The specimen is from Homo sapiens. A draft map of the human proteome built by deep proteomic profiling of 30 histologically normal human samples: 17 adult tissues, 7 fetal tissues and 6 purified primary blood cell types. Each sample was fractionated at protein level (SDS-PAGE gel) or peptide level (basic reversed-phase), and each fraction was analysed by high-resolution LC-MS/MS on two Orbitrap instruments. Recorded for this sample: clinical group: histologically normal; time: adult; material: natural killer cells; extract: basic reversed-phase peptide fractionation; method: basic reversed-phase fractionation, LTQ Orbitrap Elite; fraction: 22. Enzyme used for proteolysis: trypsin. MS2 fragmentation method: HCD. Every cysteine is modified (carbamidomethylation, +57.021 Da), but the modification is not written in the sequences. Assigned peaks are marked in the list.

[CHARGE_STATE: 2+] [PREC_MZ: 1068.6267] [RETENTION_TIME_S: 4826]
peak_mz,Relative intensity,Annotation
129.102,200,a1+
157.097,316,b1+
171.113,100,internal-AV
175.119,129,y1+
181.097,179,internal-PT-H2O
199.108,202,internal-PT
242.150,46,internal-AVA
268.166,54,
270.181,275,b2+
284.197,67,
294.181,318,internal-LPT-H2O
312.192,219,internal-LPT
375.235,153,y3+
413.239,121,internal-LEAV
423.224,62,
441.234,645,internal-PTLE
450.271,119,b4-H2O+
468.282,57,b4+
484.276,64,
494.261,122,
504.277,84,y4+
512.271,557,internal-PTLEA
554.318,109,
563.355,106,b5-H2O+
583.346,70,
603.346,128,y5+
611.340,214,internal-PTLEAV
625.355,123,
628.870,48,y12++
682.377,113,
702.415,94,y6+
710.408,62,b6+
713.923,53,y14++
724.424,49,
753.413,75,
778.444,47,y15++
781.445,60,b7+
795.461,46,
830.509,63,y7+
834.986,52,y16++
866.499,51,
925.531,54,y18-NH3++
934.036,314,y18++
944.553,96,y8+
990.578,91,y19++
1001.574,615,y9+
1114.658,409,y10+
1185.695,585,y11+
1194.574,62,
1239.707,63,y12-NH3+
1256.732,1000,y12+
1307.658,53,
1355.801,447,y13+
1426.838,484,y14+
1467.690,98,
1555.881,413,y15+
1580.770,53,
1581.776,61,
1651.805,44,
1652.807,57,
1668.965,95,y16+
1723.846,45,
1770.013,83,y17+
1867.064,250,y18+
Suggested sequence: [+43.0058]-ILPTLEAVAALGNKVVESLR
Certainty: 99%
Alternatives: -
Elemental formula: C95H166N26O29; Calculated monoisotopic mass: 2135.2314 Da; Precursor mass error: +3.5 ppm; Organism: Homo sapiens; Precursor neutral mass: 2135.239 Da